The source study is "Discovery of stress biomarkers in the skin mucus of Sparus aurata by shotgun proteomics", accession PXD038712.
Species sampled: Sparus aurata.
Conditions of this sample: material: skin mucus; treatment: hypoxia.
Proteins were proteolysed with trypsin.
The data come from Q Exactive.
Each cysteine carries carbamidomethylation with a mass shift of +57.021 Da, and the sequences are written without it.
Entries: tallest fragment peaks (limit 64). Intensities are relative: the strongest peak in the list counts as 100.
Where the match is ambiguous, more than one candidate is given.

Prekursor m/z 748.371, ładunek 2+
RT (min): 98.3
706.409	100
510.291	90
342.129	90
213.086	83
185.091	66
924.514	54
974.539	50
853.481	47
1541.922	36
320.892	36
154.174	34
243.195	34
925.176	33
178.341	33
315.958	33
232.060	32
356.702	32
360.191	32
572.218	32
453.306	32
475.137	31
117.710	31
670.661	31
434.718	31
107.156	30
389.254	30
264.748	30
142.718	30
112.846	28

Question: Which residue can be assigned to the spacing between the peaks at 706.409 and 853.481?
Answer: A difference of 147.072 is observed; it matches phenylalanine (F), residue mass 147.068.

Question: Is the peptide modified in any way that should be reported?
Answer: No modifications to list.

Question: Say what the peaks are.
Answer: 510.291 y4, 706.409 y6 +PV, 853.481 y7 +F, 924.514 y8 +A, 213.086 b2 +DP, 342.129 b3 +E, 572.218 b5 +TE, 185.091 a2, 360.191 int PVY

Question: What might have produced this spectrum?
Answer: DPETEAFPVYLSK
Match confidence: 99%

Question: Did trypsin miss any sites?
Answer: Count: 0.

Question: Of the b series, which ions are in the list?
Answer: b2, b3 and b5.

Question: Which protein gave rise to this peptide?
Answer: N-acetylglucosamine-6-sulfatase (gnsb, A0A671YUG8), residues 100 to 112.

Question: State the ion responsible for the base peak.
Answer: m/z 706.409, ion y6, the last 6 residues (PVYLSK), charge 1+.